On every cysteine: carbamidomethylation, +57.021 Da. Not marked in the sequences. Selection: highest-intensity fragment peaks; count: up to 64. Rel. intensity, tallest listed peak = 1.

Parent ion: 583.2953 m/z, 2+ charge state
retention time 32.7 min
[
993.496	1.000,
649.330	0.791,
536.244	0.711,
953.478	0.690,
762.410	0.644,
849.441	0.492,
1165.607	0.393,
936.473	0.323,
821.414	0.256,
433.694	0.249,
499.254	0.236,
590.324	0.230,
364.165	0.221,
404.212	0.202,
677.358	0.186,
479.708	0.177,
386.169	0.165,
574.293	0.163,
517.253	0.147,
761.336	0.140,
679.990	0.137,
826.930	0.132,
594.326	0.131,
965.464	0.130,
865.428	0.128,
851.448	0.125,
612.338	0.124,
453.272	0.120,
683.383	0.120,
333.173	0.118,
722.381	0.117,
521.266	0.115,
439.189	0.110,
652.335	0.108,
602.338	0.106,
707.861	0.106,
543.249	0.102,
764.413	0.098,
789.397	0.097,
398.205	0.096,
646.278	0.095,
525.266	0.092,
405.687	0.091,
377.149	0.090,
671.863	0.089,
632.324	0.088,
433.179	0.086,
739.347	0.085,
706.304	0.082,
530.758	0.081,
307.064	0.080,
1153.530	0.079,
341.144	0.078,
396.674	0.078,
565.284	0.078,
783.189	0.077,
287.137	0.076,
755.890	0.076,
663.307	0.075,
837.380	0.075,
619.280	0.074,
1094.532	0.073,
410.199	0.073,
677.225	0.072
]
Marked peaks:
439.19: y4
536.24: y5
649.33: y6
762.41: y7
849.44: y8
936.47: y9
1094.53: y11
517.25: b6
993.50: b10
386.17: b5-H2O
499.25: b6-H2O
612.34: b7-H2O
574.29: parent-H2O^2
Top candidate: ATGSSILPEHPG (confidence 99%)
Calculated monoisotopic mass: 1164.5775 Da
Explained intensity: 43%
From protein: Fibroin 2B (A0A8K1SRF9)
Residues the ladder does not order: T2-G3, E9-H10, P11-G12

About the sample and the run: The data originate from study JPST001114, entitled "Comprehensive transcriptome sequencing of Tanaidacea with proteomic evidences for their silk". The sample derives from Zeuxo ezoensis. The proteins were cleaved with trypsin. Spectra from timsTOF Pro.